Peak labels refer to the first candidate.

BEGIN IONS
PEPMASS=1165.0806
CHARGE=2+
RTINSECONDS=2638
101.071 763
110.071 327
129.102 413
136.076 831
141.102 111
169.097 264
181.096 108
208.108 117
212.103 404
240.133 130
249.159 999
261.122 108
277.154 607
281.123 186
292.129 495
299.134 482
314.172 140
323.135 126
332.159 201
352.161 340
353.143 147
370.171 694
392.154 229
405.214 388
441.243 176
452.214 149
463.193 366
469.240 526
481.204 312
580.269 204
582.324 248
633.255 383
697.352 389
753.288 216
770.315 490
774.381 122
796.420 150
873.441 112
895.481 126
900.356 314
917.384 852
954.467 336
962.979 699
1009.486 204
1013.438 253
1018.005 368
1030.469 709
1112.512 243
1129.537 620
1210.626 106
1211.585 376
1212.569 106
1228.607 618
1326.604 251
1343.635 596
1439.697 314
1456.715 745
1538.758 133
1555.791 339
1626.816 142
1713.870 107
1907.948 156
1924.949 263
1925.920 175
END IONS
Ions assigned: 633.255 = y5 | 770.315 = y6 +H | 917.384 = y7 +F | 1030.469 = y8 +I | 1129.537 = y9 +V | 1228.607 = y10 +V | 1343.635 = y11 +D | 1456.715 = y12 +L | 1555.791 = y13 +V | 1626.816 = y14 +A | 1713.870 = y15 +S | 1924.949 = y17 +PN | 962.979 = y17^2 | 277.154 = b2 +IY | 405.214 = b3 +Q | 774.381 = b7 | 873.441 = b8 +V | 753.288 = y6-17 | 900.356 = y7-17 | 1013.438 = y8-17 | 1112.512 = y9-17 | 1211.585 = y10-17 | 1326.604 = y11-17 | 1439.697 = y12-17 | 1538.758 = y13-17 | 954.467 = y17-17^2 | 1018.005 = y18-18^2 | 249.159 = a2 | 212.103 = internal PN | 281.123 = internal PNS-18 | 292.129 = internal YQ | 299.134 = internal PNS | 314.172 = internal DVV | 370.171 = internal PNSA | 469.240 = internal PNSAV | 582.324 = internal PNSAVL | 101.071 = immonium Q | 110.071 = immonium H | 136.076 = immonium Y
Candidate peptides:
- IYQPNSAVLDVVIFHRDDNN (very strong, 99%)
Modifications: none
Theoretical neutral mass: 2328.1499 Da
Precursor mass error: -1.4 ppm
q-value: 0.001
Protein: Allergen Cr-PI (LOC103514781, A0A1S4EI64)
Location: 995-1014

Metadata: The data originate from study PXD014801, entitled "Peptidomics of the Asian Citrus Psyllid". The biological material was derived from Diaphorina citri. The peptides were not produced by a protease digestion step. The instrument was Orbitrap Fusion Lumos.